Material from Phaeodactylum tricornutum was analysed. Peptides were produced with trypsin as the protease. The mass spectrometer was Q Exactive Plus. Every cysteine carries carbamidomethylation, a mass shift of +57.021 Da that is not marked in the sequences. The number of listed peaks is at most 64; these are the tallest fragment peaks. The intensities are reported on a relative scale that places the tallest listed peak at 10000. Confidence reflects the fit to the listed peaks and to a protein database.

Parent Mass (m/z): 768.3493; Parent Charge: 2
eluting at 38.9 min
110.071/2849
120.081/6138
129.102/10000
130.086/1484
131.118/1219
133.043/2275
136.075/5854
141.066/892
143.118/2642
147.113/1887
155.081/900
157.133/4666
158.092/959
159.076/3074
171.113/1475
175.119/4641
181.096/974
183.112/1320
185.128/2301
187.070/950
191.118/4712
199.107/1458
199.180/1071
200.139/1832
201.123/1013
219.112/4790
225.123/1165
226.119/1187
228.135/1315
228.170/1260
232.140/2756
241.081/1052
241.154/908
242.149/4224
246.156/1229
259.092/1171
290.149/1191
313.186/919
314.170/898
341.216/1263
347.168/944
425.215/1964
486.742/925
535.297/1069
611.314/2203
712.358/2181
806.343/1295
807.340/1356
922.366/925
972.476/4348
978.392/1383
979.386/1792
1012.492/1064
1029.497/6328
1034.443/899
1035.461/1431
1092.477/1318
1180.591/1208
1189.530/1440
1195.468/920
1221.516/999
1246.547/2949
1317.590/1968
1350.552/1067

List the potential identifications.
AFAGCGPYTSVSYR
Probability: 0.99
Competing matches: none

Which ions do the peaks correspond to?
120.081 → imm(F)
133.043 → imm(C(cam))
136.075 → imm(Y)
155.081 → internal GP
158.092 → y1-NH3
175.119 → y1
191.118 → a2
219.112 → b2
290.149 → b3
347.168 → b4
425.215 → y3
486.742 → y8 2+
611.314 → y5
712.358 → y6
972.476 → y8
1029.497 → y9
1189.530 → y10
1246.547 → y11
1317.590 → y12

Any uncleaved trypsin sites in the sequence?
No.

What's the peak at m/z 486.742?
Peak at m/z 486.742, assigned y8 2+: the last 8 residues (PYTSVSYR), charge 2+.